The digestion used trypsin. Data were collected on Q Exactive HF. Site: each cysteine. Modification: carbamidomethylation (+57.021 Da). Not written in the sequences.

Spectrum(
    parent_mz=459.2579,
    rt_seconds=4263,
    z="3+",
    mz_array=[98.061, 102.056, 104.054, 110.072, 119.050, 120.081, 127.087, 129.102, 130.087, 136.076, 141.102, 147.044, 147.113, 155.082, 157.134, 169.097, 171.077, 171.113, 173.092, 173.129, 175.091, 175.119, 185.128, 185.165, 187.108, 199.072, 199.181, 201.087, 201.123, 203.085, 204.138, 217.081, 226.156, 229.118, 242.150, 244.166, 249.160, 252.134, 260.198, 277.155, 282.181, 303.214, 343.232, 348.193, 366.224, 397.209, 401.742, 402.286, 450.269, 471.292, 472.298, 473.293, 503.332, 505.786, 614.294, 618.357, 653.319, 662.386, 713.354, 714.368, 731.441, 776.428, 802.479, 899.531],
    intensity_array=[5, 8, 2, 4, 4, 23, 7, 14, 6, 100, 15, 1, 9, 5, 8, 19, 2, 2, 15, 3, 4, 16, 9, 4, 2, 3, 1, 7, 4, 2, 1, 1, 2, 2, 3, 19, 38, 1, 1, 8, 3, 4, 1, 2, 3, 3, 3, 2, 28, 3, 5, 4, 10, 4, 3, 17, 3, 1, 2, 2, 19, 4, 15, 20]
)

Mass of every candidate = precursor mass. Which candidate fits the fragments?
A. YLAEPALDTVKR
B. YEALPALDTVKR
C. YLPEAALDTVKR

Chosen: A (YLAEPALDTVKR). Series b and y, matched ions: 13 for A, 11 for B and 10 for C.

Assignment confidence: 0.99
Assigned peaks: 175.119 (y1); 303.214 (y2); 402.286 (y3); 503.332 (y4); 618.357 (y5); 731.441 (y6); 366.224 (y6 2+); 802.479 (y7); 401.742 (y7 2+); 899.531 (y8); 450.269 (y8 2+); 277.155 (b2); 348.193 (b3); 505.786 (y9-H2O 2+); 249.160 (a2); 141.102 (int. PA-CO); 157.134 (int. LA-CO); 169.097 (int. PA); 173.092 (int. AE-CO); 173.129 (int. TV-CO); 185.128 (int. LA); 199.072 (int. DT-H2O); 201.087 (int. AE); 201.123 (int. TV); 217.081 (int. DT); 229.118 (int. LD); 282.181 (int. PAL); 397.209 (int. PALD); 102.056 (imm E); 136.076 (imm Y)